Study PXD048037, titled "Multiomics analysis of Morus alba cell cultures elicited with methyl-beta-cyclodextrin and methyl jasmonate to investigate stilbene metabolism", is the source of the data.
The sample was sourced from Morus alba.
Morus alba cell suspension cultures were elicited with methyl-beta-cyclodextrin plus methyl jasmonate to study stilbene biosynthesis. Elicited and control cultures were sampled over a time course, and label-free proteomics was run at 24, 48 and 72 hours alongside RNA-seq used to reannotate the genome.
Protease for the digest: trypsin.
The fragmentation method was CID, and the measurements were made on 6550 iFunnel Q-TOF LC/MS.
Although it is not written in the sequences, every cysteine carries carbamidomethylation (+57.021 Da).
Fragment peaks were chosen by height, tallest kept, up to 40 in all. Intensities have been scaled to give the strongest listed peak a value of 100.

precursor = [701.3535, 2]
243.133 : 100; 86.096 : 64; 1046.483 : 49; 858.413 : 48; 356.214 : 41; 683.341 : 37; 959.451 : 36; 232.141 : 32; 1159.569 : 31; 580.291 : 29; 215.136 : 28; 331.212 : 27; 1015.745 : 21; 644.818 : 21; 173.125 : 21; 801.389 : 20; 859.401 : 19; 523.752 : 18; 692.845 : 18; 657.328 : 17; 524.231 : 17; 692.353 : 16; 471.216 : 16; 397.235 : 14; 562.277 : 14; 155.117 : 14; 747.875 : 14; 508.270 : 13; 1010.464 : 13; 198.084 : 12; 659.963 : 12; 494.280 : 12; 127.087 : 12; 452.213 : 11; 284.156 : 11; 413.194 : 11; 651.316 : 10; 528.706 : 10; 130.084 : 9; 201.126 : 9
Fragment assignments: 232.14: y_2, 331.21: y_3, 494.28: y_4, 657.33: y_5, 801.39: y_7, 858.41: y_8, 959.45: y_9, 1046.48: y_10, 523.75: y_10^2, 1159.57: y_11, 580.29: y_11^2, 644.82: y_12^2, 243.13: b_2, 356.21: b_3, 215.14: a_2, 692.35: p-18^2, 692.85: p-17^2, 86.10: imm L/I
ID: LELSTGGSYYVGR
Certainty: confident
Intensity explained: 65% | Bonds covered: 10 of 12 | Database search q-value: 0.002 | Precursor neutral mass: 1400.692 Da | Order taken from the database: G7-S8, G12-R13